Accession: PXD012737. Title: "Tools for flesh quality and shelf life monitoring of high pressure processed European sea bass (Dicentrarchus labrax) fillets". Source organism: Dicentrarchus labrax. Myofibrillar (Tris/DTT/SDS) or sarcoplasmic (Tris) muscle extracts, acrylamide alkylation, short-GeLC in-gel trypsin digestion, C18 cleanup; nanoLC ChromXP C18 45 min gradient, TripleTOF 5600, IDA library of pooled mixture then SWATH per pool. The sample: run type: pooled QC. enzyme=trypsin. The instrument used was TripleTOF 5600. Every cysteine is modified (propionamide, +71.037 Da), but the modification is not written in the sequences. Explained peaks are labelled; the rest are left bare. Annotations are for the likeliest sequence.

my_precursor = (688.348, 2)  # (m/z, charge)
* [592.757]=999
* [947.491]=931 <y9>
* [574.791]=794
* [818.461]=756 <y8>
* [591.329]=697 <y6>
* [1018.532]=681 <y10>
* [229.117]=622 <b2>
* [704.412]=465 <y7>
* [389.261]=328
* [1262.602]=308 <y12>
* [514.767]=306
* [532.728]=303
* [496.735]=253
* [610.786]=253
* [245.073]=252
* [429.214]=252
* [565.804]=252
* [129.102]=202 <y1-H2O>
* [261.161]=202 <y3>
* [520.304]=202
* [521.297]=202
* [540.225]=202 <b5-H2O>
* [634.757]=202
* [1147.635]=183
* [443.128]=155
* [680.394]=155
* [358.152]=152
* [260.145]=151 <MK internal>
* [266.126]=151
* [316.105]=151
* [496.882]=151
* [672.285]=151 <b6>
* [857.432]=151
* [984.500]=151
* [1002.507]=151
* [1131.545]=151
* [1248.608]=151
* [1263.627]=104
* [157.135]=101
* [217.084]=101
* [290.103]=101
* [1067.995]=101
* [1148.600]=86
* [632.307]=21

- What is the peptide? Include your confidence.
  LDEAENLAMKGGK (confidence 99%)